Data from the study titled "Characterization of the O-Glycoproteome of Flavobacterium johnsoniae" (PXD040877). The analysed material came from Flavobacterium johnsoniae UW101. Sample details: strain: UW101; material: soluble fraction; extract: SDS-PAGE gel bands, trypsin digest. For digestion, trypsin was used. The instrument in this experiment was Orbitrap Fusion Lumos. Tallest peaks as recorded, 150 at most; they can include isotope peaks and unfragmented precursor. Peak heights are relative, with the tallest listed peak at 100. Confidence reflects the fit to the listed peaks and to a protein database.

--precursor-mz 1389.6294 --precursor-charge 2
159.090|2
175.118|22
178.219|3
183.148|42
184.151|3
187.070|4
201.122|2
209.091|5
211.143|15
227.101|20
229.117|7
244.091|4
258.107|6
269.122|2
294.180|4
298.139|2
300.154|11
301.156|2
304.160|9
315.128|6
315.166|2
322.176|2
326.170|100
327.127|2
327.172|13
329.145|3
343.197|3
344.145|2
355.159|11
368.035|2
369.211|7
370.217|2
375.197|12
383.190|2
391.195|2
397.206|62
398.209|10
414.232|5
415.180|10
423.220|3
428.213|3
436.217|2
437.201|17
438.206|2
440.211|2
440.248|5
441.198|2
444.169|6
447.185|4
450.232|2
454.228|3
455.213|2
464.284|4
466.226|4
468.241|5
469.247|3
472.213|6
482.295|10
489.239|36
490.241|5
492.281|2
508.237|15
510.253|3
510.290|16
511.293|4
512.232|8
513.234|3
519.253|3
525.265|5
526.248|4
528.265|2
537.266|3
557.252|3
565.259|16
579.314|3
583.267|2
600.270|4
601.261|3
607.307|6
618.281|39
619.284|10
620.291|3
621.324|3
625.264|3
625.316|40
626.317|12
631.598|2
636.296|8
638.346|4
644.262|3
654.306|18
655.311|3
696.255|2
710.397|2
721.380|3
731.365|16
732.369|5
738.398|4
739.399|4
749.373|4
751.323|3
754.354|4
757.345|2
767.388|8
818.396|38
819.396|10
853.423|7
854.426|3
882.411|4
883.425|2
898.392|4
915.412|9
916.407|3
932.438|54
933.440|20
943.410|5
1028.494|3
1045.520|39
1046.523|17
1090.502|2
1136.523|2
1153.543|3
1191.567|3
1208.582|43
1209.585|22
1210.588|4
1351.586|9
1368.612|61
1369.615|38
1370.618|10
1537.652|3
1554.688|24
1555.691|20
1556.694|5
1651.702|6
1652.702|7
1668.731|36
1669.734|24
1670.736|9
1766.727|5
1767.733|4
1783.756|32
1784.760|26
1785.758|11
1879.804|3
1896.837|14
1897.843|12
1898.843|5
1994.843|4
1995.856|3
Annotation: {"159.090": "imm. W", "175.118": "y1", "183.148": "internal-PI-CO", "184.151": "internal-PI-CO isotope", "187.070": "internal-DA", "201.122": "internal-SI", "209.091": "internal-EP-H2O", "211.143": "internal-PI", "227.101": "internal-EP", "229.117": "internal-ID", "244.091": "internal-EN", "258.107": "b3", "298.139": "internal-AEP", "300.154": "internal-IDA", "301.156": "internal-IDA isotope", "304.160": "y2", "315.128": "internal-ENA", "315.166": "internal-LNS", "326.170": "internal-PID", "327.172": "internal-PID isotope", "344.145": "internal-DID", "355.159": "b4", "375.197": "y3", "391.195": "internal-YLN", "397.206": "internal-PIDA", "398.209": "internal-PIDA isotope", "415.180": "internal-DAID", "428.213": "internal-IENA", "440.248": "a5", "444.169": "internal-ENAE", "450.232": "b5-H2O", "455.213": "internal-EPID", "468.241": "b5", "469.247": "b5 isotope", "472.213": "y4-NH3", "489.239": "y4", "490.241": "y4 isotope", "510.290": "internal-PIDAI", "511.293": "internal-PIDAI isotope", "565.259": "b6-H2O", "583.267": "b6", "600.270": "y5-H2O", "618.281": "y5", "619.284": "y5 isotope", "620.291": "y5 2nd isotope", "625.316": "internal-PIDAID", "626.317": "internal-PIDAID isotope", "636.296": "b7-H2O", "654.306": "b7", "655.311": "b7 isotope", "731.365": "y6", "732.369": "y6 isotope", "749.373": "b8-H2O", "767.388": "b8", "818.396": "y7", "819.396": "y7 isotope", "882.411": "b9", "915.412": "y8-NH3", "932.438": "y8", "933.440": "y8 isotope", "1028.494": "y9-NH3", "1045.520": "y9", "1046.523": "y9 isotope", "1191.567": "y10-NH3", "1208.582": "y10", "1209.585": "y10 isotope", "1210.588": "y10 2nd isotope", "1351.586": "y11-NH3", "1368.612": "y11", "1369.615": "y11 isotope", "1370.618": "y11 2nd isotope", "1537.652": "y12-NH3", "1554.688": "y12", "1555.691": "y12 isotope", "1556.694": "y12 2nd isotope", "1651.702": "y13-NH3", "1652.702": "y13-NH3 isotope", "1668.731": "y13", "1669.734": "y13 isotope", "1670.736": "y13 2nd isotope", "1766.727": "y14-NH3", "1767.733": "y14-NH3 isotope", "1783.756": "y14", "1784.760": "y14 isotope", "1785.758": "y14 2nd isotope", "1879.804": "y15-NH3", "1896.837": "y15", "1897.843": "y15 isotope", "1898.843": "y15 2nd isotope", "1994.843": "y16-NH3", "1995.856": "y16-NH3 isotope"}
Peptide call: GAEPIDAIDIDNWC[+57.0215]YLNSIENAER, probability 99%
Mods: carbamidomethylation on C14
Explained intensity: 85%
Cleavages seen: 21 of 23
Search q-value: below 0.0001